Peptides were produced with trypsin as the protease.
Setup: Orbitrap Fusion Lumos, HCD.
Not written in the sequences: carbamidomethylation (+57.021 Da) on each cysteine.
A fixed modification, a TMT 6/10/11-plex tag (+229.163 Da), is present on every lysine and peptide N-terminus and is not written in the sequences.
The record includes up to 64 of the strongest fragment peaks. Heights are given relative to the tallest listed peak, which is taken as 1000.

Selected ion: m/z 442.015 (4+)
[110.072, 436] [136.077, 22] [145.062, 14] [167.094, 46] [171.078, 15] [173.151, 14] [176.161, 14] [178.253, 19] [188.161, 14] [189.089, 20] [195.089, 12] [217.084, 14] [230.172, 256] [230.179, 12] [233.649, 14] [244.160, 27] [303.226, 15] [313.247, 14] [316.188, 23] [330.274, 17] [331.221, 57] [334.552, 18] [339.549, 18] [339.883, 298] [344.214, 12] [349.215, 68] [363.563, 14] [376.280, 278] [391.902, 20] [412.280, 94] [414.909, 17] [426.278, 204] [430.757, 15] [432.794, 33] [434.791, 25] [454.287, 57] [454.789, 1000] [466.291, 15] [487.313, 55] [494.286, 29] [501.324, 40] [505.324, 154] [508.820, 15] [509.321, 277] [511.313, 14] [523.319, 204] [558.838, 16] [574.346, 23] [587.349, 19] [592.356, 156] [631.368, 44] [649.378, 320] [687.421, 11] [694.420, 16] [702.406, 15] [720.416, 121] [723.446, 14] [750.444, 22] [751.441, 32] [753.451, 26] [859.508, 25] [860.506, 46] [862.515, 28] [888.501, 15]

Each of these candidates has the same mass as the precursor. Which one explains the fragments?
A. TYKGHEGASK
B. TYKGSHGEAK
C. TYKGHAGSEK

TYKGHAGSEK, candidate C.

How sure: 0.99
Marked peaks: {"imm(H)": 110.072, "imm(Y)": 136.077, "internal-GS": 145.062, "internal-GH-CO": 167.094, "internal-SE-CO": 189.089, "internal-GH": 195.089, "internal-SE": 217.084, "tag ion": 230.172, "y2-H2O++": 244.160, "a1": 303.226, "y4-H2O++": 316.188, "b1": 331.221, "b5+++": 349.215, "y1": 376.280, "b7+++": 391.902, "b3++": 426.278, "b4++": 454.789, "a2": 466.291, "y2-H2O": 487.313, "b2": 494.286, "y2": 505.324, "b5++": 523.319, "b6++": 558.838, "y3-H2O": 574.346, "b7++": 587.349, "y3": 592.356, "y4-H2O": 631.368, "y4": 649.378, "y5-H2O": 702.406, "y5": 720.416}